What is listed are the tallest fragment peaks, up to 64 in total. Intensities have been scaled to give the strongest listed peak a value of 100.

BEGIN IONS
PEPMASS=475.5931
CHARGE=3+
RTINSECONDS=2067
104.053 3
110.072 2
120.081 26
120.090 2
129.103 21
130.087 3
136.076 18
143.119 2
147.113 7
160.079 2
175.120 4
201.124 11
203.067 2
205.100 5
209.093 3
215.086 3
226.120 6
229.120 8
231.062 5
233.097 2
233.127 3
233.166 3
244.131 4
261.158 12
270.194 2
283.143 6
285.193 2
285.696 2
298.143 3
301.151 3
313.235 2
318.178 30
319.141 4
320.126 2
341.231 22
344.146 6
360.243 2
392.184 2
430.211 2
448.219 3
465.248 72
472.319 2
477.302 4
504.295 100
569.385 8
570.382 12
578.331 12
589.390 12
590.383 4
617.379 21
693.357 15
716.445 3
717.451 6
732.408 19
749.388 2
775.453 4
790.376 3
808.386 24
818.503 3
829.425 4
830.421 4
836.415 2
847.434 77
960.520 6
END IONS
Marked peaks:
  120.08 imm(F)
  129.10 y1-H2O
  130.09 y1-NH3
  136.08 imm(Y)
  147.11 y1
  201.12 internal LD-CO
  203.07 internal DD-CO
  205.10 internal FG
  229.12 internal LD
  231.06 internal DD
  233.13 y4++
  244.13 y2-NH3
  261.16 y2
  270.19 b2
  301.15 y3-NH3
  313.24 a3
  318.18 y3
  319.14 internal FGN
  341.23 b3
  344.15 internal LDD
  392.18 internal YLD
  448.22 y4-NH3
  465.25 y4
  504.30 b4
  578.33 y5
  617.38 b5
  693.36 y6
  732.41 b6
  790.38 y7-H2O
  808.39 y7
  829.43 b7-H2O
  830.42 b7-H2O 13C
  847.43 b7
  960.52 b8
Ranked matches:
1) RLAYLDDIFGNK (confident, 99%)
Modifications: none; Chemical formula: C65H101N17O19; Calculated monoisotopic mass: 1423.7460 Da; Precursor mass error: +8.1 ppm; Bond coverage: 10 of 11; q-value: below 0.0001; Protein's organism: Methanococcus maripaludis; Measured neutral mass: 1423.757 Da

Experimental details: Species listed for the study: Nitratidesulfovibrio vulgaris str. Hildenborough and Methanococcus maripaludis S2. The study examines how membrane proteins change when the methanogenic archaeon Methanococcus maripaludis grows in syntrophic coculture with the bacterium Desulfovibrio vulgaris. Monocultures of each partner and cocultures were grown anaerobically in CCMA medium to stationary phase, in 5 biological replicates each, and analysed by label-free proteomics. The sample: material: whole cells; medium: CCMA medium, anaerobic, 37 °C; time: stationary phase. Protease: trypsin. For these measurements the instrument was Orbitrap Exploris 480 and fragmentation was done by HCD.